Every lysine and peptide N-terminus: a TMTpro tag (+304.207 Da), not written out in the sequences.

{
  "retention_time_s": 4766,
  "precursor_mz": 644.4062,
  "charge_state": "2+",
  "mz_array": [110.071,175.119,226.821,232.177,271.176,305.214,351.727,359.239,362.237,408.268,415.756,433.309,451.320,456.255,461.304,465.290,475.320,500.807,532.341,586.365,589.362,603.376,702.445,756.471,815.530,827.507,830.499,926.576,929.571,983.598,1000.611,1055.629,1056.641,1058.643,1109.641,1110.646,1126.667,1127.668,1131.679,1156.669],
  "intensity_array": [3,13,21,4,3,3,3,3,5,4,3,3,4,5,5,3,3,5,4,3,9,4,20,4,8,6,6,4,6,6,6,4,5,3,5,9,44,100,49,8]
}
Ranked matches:
* GVAGLINAIR, 0.99
Calculated monoisotopic mass: 1286.7995 Da; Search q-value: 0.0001; Order not shown by the fragments: none
Ions assigned:
y1 175.119
y3 359.239
y5 586.365
y7 756.471
y8 827.507
y9 926.576
b1 362.237
b2 461.304
b3 532.341
b4 589.362
b5 702.445
b6 815.530
b7 929.571
b8 1000.611
y2-17 271.176
y4-17 456.255
a2 433.309
tag ion 305.214

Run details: The sample was digested using trypsin. Instrument | Orbitrap Fusion Lumos.